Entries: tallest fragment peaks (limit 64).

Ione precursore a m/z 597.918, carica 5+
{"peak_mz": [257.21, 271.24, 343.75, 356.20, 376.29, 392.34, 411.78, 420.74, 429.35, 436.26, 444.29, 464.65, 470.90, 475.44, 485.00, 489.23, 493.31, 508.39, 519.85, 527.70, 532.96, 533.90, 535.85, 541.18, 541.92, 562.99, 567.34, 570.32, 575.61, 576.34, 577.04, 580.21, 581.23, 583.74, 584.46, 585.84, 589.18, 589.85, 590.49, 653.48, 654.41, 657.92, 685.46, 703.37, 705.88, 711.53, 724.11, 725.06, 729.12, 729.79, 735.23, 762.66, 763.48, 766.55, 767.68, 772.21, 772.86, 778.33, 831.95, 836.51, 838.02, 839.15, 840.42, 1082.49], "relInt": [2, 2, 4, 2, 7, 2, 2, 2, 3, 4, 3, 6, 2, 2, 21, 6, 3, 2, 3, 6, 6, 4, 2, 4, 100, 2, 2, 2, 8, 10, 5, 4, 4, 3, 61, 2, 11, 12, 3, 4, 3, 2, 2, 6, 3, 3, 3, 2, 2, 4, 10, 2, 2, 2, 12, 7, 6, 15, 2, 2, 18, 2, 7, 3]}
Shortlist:
1. (tmt)-LTPLEAC(nem)AHSFFDELRDPNVK(tmt): 99%
Molecular formula: C129[13C]8H211N31[15N]2O39S; Theoretical neutral mass: 2984.5472 Da; Explained intensity: 41%; Bonds covered: 9 of 20; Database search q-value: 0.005; Protein match: Glycogen synthase kinase-3 beta (Gsk3b, Q9WV60); Protein positions: 329-349; Measured neutral mass: 2984.554 Da
Explained peaks: 376.29 y(1) | 444.29 b(2) | 541.18 b(3) | 541.92 b(7)²⁺ | 589.18 y(3) | 735.23 y(16)³⁺ | 767.68 b(17)³⁺ | 778.33 y(17)³⁺ | 838.02 b(19)³⁺ | 1082.49 b(7)

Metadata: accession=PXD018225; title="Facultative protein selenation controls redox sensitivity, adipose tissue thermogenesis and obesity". Source species: Mus musculus. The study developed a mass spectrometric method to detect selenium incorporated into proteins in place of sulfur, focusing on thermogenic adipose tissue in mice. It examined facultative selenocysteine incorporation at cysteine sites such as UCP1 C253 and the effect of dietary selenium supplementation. The proteins had been digested by trypsin. Fragmentation: CID; instrument: LTQ Orbitrap Velos. The fragment scans are low resolution (about ±0.5 m/z).